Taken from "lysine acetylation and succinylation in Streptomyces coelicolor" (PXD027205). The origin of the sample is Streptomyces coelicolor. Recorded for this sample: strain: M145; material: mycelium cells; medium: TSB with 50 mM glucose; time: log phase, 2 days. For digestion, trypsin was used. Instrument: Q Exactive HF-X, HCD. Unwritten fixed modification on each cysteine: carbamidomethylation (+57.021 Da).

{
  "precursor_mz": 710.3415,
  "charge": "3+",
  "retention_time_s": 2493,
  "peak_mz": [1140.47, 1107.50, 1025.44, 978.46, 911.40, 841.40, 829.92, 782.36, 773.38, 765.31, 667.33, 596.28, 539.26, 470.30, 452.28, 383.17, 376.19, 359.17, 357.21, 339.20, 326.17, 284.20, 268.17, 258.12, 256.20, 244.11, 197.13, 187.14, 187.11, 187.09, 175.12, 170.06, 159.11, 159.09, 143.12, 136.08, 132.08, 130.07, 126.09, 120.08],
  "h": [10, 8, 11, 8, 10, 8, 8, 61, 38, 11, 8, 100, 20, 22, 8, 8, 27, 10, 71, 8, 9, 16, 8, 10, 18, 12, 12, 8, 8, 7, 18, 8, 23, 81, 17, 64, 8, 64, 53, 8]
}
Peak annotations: 126.09 imm K(ac)-NH3; 136.08 imm Y; 143.12 imm K(ac); 159.09 imm W; 159.11 a2; 175.12 y1; 187.11 b2; 256.20 int(K(ac)I-CO); 284.20 int(K(ac)I); 339.20 b3-H2O; 357.21 b3; 359.17 y3-NH3; 376.19 y3; 383.17 y6-NH3²⁺; 452.28 b4-H2O; 470.30 b4; 539.26 y4; 596.28 y5; 765.31 y12-NH3²⁺; 782.36 y6; 911.40 y7; 1025.44 y8; 1140.47 y9
Putative peptide: SVK(ac)ILGWYDNEWGYSNR
ID confidence: firm, 99%
Mods: acetylation on K3 | Calculated monoisotopic mass: 2128.0014 Da | Precursor error: +0.6 ppm | Explained intensity: 74% | Bond coverage: 11 of 16 | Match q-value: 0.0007 | Protein: Glyceraldehyde-3-phosphate dehydrogenase (gap, Q9Z518) | Residues: 308-324 | Taxon: Streptomyces coelicolor | Precursor neutral mass: 2128.003 Da | Order taken from the database: S1-V2, L5-Y8, S15-N16